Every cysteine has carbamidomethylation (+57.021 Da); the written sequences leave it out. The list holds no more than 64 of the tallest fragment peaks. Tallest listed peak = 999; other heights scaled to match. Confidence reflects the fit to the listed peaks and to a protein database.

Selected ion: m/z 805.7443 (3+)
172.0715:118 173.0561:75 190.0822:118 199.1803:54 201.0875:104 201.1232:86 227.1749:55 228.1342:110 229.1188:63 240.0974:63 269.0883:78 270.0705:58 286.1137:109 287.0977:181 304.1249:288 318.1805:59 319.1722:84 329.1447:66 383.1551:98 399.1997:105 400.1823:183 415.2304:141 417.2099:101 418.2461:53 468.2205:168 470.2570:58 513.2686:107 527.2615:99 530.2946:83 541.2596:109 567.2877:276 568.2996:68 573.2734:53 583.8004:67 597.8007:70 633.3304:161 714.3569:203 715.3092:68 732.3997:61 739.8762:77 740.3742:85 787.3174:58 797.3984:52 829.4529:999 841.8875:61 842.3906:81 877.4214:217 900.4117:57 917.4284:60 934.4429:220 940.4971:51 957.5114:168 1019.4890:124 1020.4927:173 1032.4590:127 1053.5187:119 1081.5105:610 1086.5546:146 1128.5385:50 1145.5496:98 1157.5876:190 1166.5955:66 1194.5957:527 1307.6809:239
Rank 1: EVNENFAIDLIAEQPVSQVGSR, confident, 99%
Elemental formula: C104H167N29O37; Precursor mass error: +1.4 ppm; Intensity explained: 31%; Bonds covered: 12 of 21; Protein's organism: Bos taurus; Observed mass: 2414.211 Da
Peak identities:
319.1722 → y3
418.2461 → y4
633.3304 → y6
732.3997 → y7
829.4529 → y8
415.2304 → y8^2
957.5114 → y9
1086.5546 → y10
1157.5876 → y11
229.1188 → b2
917.4284 → b8
1032.4590 → b9
1145.5496 → b10
470.2570 → y9-H2O^2
715.3092 → b6-H2O
787.3174 → b7-NH3
900.4117 → b8-NH3
201.1232 → a2
329.1447 → AEQ internal
Likely also present: GTTHAVFYGFLLNGN (2+, m/z 805.90): y2 190.0822, y3 304.1249, y4 417.2099, b5 468.2205, y5 530.2946, b6 567.2877, b7 714.3569, b8 877.4214, b9 934.4429, b10 1081.5105, b11 1194.5957, b12 1307.6809

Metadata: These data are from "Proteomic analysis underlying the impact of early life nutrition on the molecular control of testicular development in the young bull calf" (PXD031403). Origin (species): Bos taurus. Recorded for this sample: material: testes parenchyma. Proteins were digested with trypsin. Acquisition details: instrument Q Exactive, fragmentation HCD.